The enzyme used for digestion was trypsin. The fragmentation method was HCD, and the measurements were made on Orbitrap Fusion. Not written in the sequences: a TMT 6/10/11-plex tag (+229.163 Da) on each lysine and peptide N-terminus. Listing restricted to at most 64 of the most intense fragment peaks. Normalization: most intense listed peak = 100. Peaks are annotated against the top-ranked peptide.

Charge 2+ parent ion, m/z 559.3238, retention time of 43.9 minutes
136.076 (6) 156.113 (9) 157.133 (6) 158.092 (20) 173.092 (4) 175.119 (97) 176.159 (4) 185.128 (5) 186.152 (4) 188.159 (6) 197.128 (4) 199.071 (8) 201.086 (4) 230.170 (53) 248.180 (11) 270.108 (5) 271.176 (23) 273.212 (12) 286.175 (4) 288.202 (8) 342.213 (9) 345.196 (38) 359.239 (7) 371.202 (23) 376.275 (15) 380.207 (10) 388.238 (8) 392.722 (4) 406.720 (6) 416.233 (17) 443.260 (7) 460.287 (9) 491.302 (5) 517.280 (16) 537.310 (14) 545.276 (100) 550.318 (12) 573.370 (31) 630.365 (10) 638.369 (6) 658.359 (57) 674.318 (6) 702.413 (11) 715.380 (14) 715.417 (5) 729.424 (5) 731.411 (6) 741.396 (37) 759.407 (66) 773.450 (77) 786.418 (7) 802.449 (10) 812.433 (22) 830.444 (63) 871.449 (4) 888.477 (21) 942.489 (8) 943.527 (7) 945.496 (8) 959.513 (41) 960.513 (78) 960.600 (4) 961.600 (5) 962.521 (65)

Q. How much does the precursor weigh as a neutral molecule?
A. Computed: 1116.633 Da. Method: (m/z − 1.00728) × 2.

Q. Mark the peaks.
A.
y1 +R: 175.119
y2 +L: 288.202
y3 +A: 359.239
y4 +T: 460.287
y5 +I: 573.370
y6 +E: 702.413
y7 +A: 773.450
b1 +D: 345.196
b2 +A: 416.233
b3 +E: 545.276
b4 +I: 658.359
b5 +T: 759.407
b6 +A: 830.444
b7 +L: 943.527
y1-NH3: 158.092
y2-NH3: 271.176
y3-NH3: 342.213
y4-NH3: 443.260
b5-H2O: 741.396
b6-H2O: 812.433
a2: 388.238
a3: 517.280
a4: 630.365
a5: 731.411
a6: 802.449
parent-H2O 2+: 550.318
internal AL-CO: 157.133
internal TA: 173.092
internal AL: 185.128
internal AE: 201.086
internal ITA: 286.175
intact tag: 230.170

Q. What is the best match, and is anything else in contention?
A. DAEITALR
Est. probability: 0.99
Alternatives: none close

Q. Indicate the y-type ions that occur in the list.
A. y1, y2, y3, y4, y5, y6 and y7.